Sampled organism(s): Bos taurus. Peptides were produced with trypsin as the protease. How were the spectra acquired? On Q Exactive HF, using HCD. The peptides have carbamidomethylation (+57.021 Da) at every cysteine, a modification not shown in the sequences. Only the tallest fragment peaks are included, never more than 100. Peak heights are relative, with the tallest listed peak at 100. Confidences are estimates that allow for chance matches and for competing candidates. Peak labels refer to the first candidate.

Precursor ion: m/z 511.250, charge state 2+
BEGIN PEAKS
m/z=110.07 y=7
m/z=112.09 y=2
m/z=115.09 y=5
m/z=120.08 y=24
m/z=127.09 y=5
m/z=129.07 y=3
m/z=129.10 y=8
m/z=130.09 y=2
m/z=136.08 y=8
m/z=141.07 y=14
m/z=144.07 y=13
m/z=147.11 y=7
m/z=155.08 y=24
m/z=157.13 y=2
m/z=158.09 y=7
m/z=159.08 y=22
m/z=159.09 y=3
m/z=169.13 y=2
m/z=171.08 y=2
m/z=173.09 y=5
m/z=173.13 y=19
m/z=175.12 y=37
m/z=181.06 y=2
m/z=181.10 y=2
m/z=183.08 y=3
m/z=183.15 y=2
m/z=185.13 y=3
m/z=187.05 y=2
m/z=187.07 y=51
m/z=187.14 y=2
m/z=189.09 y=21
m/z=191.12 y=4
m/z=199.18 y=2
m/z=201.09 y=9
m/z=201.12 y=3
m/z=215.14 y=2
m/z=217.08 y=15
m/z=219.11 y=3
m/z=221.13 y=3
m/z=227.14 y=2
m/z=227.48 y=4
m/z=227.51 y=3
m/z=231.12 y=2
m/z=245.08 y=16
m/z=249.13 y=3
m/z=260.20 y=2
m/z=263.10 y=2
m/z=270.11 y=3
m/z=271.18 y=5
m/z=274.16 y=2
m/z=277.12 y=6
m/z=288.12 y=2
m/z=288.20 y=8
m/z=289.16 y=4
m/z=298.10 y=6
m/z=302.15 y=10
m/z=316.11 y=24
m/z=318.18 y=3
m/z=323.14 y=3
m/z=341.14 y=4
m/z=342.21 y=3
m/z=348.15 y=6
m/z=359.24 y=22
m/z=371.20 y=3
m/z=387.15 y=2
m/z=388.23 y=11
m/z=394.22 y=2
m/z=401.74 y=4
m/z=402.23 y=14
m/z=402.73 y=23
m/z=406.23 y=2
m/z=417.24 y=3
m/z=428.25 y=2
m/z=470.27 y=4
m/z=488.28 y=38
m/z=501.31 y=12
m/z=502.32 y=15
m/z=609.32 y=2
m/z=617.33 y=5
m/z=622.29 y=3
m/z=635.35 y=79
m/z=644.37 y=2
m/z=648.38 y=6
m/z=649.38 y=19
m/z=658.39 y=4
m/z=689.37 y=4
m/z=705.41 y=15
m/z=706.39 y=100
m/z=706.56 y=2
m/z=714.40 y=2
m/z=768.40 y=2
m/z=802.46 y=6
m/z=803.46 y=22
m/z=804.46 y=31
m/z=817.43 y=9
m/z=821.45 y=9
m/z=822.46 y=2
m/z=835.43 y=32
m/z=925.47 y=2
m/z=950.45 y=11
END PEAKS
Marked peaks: 175.12 y1 +R | 288.20 y2 +L | 359.24 y3 +A | 488.28 y4 +E | 635.35 y5 +F | 318.18 y5(2+) | 706.39 y6 +A | 835.43 y7 +E | 950.45 y8 +D | 187.07 b2 +AD | 316.11 b3 +E | 387.15 b4 +A | 158.09 y1-NH3 | 271.18 y2-NH3 | 342.21 y3-NH3 | 470.27 y4-H2O | 617.33 y5-H2O | 817.43 y7-H2O | 298.10 b3-H2O | 159.08 a2 | 288.12 a3 | 157.13 int(AL-CO) | 173.09 int(EA-CO) | 183.08 int(EA-H2O) | 185.13 int(AL) | 191.12 int(AF-CO) | 201.09 int(EA) | 219.11 int(AF) | 245.08 int(DE) | 249.13 int(FE-CO) | 277.12 int(FE) | 348.15 int(EAF) | 112.09 Imm-R-NH3 | 120.08 Imm-F
Proposed peptide: ADEAFEALR
Confidence in the match: 0.99
PTMs: none | Theoretical neutral mass: 1020.4876 Da | Explained intensity: 56% | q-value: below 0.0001 | Observed mass: 1020.485 Da | Residues the ladder does not order: none
Likely also present: DTPGFIVNR, charge 2, m/z 509.77; its peaks: 217.08 b2 | 289.16 y2 | 501.31 y4 | 648.38 y5 | 705.41 y6 | 802.46 y7